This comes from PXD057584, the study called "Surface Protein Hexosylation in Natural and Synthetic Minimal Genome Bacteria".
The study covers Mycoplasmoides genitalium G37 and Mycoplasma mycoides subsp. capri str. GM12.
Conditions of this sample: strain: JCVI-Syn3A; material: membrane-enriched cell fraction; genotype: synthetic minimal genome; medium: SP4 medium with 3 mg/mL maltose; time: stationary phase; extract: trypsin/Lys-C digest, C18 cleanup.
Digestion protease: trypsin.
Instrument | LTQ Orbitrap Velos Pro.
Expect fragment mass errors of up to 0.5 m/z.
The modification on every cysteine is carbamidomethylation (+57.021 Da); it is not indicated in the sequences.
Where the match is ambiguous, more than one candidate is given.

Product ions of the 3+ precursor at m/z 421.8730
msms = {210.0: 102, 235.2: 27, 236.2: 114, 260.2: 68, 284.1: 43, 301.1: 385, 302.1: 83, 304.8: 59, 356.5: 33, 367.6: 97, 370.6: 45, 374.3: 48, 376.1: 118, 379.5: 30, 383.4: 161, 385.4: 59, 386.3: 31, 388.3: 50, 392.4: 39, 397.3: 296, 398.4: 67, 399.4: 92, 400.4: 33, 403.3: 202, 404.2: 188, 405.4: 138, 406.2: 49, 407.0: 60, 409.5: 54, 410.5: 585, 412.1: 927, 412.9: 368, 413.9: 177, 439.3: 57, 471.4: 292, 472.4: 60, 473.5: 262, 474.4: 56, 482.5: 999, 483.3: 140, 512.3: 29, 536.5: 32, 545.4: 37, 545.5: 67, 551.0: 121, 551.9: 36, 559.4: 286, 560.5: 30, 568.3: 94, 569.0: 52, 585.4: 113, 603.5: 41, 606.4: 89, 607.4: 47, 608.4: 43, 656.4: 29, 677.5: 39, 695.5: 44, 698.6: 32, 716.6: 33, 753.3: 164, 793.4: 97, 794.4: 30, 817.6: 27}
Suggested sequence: YHHSMHPGGLK [very strong, 99%]
Modified residues: none | Monoisotopic mass: 1262.5979 Da | Precursor mass error: -0.5 ppm | Protein: Large ribosomal subunit protein uL13 (rplM, Q6MSQ6) | Termini: one end was not made by the enzyme | Residues the ladder does not order: H3-M5
Labelled peaks: 260.2 [y2], 374.3 [y4], 471.4 [y5], 236.2 [y5++], 304.8 [y6++], 482.5 [y9++], 551.0 [y10++], 301.1 [b2], 656.4 [b5], 793.4 [b6], 397.3 [b6++], 559.4 [b10++], 410.5 [a3], 472.4 [y5 iso1], 794.4 [b6 iso1]